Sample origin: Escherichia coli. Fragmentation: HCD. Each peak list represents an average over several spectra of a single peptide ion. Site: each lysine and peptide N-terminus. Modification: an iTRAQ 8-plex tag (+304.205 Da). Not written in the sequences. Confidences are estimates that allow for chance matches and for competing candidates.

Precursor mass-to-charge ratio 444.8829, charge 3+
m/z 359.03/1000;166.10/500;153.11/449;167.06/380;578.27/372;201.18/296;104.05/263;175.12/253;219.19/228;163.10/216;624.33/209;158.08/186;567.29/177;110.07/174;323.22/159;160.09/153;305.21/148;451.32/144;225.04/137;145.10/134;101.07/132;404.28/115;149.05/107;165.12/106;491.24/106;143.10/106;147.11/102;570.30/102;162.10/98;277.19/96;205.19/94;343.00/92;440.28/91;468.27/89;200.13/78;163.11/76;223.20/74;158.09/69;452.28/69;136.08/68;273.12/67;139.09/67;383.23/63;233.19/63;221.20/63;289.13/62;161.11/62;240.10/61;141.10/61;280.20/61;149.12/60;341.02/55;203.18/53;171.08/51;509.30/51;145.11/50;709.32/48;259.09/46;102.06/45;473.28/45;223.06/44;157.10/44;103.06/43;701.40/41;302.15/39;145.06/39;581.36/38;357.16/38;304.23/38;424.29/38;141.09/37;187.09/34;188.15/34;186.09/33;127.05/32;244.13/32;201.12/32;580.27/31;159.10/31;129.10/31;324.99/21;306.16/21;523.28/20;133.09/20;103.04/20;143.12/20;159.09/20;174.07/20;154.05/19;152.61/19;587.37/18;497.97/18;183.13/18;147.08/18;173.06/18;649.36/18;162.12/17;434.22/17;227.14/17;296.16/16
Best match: FGN(deam)MSGQMR (prob. 0.99)
PTMs: deamidation on N3
Formula: C48[13C]7H89N16[15N]O17S2
Calculated monoisotopic mass: 1331.6269 Da
Protein: NAD(P)H dehydrogenase (quinone) (wrbA, P0A8G6)
Position in protein: 80-88
Order taken from the database: none
Fragment matches:
ion	m/z
Q immonium	101.07
M immonium	104.05
y1-NH3	158.09
y1-NH3 isotope	159.09
y1	175.12
y2-NH3	289.13
intact tag	305.21
y2	306.16
a1	424.29
y3	434.22
b1	452.28
y4	491.24
b2	509.30
y5	578.27
b3	624.33
y6	709.32